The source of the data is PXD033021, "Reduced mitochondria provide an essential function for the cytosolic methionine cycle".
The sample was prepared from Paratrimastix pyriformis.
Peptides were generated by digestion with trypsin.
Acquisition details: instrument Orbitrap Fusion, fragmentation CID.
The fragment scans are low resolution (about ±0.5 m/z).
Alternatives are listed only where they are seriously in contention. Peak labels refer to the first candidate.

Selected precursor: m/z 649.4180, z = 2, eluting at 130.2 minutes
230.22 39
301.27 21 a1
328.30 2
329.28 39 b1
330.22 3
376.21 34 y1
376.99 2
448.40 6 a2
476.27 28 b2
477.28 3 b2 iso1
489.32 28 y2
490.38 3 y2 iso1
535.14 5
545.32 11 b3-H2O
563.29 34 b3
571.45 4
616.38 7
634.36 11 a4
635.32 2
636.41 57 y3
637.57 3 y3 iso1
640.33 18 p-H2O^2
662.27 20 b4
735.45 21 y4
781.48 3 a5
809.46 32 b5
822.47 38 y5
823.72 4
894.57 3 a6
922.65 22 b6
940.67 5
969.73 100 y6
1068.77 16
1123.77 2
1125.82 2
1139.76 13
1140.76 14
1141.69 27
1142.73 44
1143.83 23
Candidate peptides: {"(+229.16)-VFSVFLK(+229.16)": "99%"}
Modified residues: a TMT 6/10/11-plex tag on the N-terminus and a TMT 6/10/11-plex tag on K7
Molecular formula: C59[13C]8H106N10[15N]2O13
Calculated mass: 1296.8211 Da
Mass error: +0.2 ppm
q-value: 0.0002
Precursor neutral mass: 1296.821 Da
Order taken from the database: none